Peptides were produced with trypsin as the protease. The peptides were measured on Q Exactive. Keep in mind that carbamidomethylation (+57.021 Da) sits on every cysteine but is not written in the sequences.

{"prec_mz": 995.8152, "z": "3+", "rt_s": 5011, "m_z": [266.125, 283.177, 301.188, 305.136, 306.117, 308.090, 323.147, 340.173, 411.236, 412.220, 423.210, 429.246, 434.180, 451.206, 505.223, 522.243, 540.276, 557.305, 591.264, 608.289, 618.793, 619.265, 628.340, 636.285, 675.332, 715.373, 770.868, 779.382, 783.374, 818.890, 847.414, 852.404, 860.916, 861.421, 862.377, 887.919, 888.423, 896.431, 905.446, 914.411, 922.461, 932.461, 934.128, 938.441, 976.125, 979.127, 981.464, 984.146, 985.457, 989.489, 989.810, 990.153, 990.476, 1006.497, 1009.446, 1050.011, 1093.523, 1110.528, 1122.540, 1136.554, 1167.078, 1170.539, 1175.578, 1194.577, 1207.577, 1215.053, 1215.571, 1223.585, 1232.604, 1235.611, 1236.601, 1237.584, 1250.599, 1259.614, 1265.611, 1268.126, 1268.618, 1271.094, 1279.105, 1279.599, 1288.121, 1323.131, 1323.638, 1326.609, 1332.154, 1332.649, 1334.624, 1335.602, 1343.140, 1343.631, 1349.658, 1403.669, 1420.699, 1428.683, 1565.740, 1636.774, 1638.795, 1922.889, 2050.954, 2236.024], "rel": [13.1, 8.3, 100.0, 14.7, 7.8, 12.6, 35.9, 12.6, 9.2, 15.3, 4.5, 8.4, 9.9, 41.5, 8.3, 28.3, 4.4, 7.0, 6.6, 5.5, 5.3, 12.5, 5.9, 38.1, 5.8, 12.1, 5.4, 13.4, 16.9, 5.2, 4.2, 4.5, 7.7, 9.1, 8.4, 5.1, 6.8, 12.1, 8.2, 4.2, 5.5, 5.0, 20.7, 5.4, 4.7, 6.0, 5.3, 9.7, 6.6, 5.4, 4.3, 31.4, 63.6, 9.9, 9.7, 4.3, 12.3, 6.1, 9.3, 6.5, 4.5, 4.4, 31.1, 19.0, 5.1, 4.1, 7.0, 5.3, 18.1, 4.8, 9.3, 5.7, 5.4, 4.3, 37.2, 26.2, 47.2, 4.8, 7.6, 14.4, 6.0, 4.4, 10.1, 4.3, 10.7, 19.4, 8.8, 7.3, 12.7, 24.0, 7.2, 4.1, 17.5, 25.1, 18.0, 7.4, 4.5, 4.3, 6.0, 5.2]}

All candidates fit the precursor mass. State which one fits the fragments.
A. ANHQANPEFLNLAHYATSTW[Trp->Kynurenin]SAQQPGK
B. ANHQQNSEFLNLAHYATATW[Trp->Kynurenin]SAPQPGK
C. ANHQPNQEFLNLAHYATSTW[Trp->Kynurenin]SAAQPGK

It is A, ANHQANPEFLNLAHYATSTW[Trp->Kynurenin]SAQQPGK. Number of matched b and y ions: 39 for A, 8 for B and 8 for C.

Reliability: 90%
Assignments:
  301.19 y3 +PGK
  429.25 y4 +Q
  557.31 y5 +Q
  628.34 y6 +A
  715.37 y7 +S
  905.45 y8 +W[Trp->Kynurenin]
  1006.50 y9 +T
  1093.52 y10 +S
  1194.58 y11 +T
  1265.61 y12 +A
  1428.68 y13 +Y
  1565.74 y14 +H
  783.37 y14^2+
  1636.77 y15 +A
  818.89 y15^2+
  932.46 y17^2+ +NL
  1175.58 y21^2+
  1232.60 y22^2+ +N
  1268.13 y23^2+ +A
  1332.15 y24^2+ +Q
  323.15 b3 +ANH
  451.21 b4 +Q
  522.24 b5 +A
  636.29 b6 +N
  862.38 b8 +PE
  1009.45 b9 +F
  505.22 b9^2+
  1122.54 b10 +L
  618.79 b11^2+ +N
  1349.66 b12 +L
  675.33 b12^2+
  1420.70 b13 +A
  779.38 b14^2+ +H
  860.92 b15^2+ +Y
  896.43 b16^2+ +A
  990.48 b18^2+ +TS
  1215.05 b22^2+
  1279.11 b23^2+ +Q
  1343.14 b24^2+ +Q
  283.18 y3-H2O
  411.24 y4-H2O
  412.22 y4-NH3
  540.28 y5-NH3
  888.42 y8-NH3
  1167.08 y21-NH3^2+
  1223.59 y22-H2O^2+
  1259.61 y23-NH3^2+
  1323.13 y24-H2O^2+
  1323.64 y24-NH3^2+
  305.14 b3-H2O
  306.12 b3-NH3
  434.18 b4-NH3
  619.27 b6-NH3
  1332.65 b12-NH3
  1403.67 b13-NH3
  770.87 b14-NH3^2+
  852.40 b15-NH3^2+
  887.92 b16-NH3^2+
  938.44 b17-NH3^2+
  981.46 b18-H2O^2+
  1170.54 b21-H2O^2+
  1334.62 b24-NH3^2+
  423.21 a4
  608.29 a6
  989.81 precursor-H2O^3+
  990.15 precursor-NH3^3+
  266.13 internal HQ
  861.42 b15^2+ 13C
  1268.62 y23^2+ 13C
  1279.60 b23^2+ 13C
  1343.63 b24^2+ 13C